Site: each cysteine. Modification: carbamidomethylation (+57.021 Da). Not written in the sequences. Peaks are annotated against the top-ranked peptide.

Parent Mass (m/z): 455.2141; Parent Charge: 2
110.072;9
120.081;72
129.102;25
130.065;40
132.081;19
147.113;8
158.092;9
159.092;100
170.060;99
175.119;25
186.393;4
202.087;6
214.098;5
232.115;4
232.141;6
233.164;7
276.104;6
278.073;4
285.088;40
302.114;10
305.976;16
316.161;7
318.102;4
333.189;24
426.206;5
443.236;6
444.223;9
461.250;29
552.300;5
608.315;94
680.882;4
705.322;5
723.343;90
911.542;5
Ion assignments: imm(F) 120.081 | y1-NH3 158.092 | imm(W) 159.092 | y1 175.119 | y2 232.141 | b2 302.114 | y3-NH3 316.161 | y3 333.189 | y4-H2O 443.236 | y4-NH3 444.223 | y4 461.250 | y5 608.315 | y6 723.343
Assignment: WDFQTGR
Estimated probability: 99%
Modified residues: none
Molecular formula: C41H56N12O12
Monoisotopic mass: 908.4141 Da
Mass error: -0.5 ppm
Measured neutral mass: 908.414 Da

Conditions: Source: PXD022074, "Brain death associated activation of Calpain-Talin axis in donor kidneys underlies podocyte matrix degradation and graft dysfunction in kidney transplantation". This one is from Homo sapiens. Cleavage enzyme: trypsin. The data come from Q Exactive HF.